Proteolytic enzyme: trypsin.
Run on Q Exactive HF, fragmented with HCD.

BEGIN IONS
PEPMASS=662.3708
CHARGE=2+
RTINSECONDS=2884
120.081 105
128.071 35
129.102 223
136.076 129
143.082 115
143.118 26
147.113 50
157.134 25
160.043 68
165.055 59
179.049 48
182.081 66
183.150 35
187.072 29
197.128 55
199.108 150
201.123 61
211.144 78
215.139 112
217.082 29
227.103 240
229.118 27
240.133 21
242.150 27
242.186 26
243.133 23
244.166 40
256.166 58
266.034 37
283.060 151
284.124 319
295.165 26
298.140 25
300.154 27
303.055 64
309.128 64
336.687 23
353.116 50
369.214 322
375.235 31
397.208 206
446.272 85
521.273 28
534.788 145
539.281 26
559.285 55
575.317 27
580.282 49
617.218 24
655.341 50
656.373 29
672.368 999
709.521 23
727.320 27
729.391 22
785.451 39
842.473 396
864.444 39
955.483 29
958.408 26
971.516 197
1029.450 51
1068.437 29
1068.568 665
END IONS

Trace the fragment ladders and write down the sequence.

The precursor sits at m/z 662.3708 with charge 2+, so the neutral mass is 1322.727 Da.

y series, read from the C-terminus, beginning at water plus a proton (19.018):
y(n) 375.235: +356.217 = unidentified residues
y(n) 446.272: +71.037 = A
y(n) 575.317: +129.045 = E
y(n) 672.368: +97.051 = P
y(n) 785.451: +113.083 = L/I
y(n) 842.473: +57.022 = G
y(n) 971.516: +129.043 = E
y(n) 1068.568: +97.052 = P
Delta (MH+ - last y): 255.17 = a gap, perhaps R + V

b ladder, read from the N-terminal end, beginning with a proton (1.007):
b2 143.082: +142.075 = perhaps A + A
b3 256.166: +113.084 = L/I
b(n) 539.281: +283.115 = a gap, perhaps P + W

That gives [gap 142.075]LPEGLPEA[gap 356.217]; these steps do not settle the rest. Any L could be I.

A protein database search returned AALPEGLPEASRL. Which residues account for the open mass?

142.075 = AA (calculated 142.074)
356.217 = SRL (calculated 356.217)
Total: 1322.719 Da calculated, 1322.727 Da from the precursor.

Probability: 0.99
Fragment matches: b(2) 143.082 | internal LP-CO 183.150 | internal EG 187.072 | internal PE-CO 199.108 | internal LP 211.144 | internal PE 227.103 | b(3) 256.166 | internal PEG 284.124 | internal PEA 298.140 | internal EGL 300.154 | y(6) 2+ 336.687 | y(3) 375.235 | internal LPEG 397.208 | y(4) 446.272 | b(6)-H2O 521.273 | y(10) 2+ 534.788 | b(6) 539.281 | y(5) 575.317 | y(6)-NH3 655.341 | y(6) 672.368 | y(7) 785.451 | y(8) 842.473 | y(9) 971.516 | y(10) 1068.568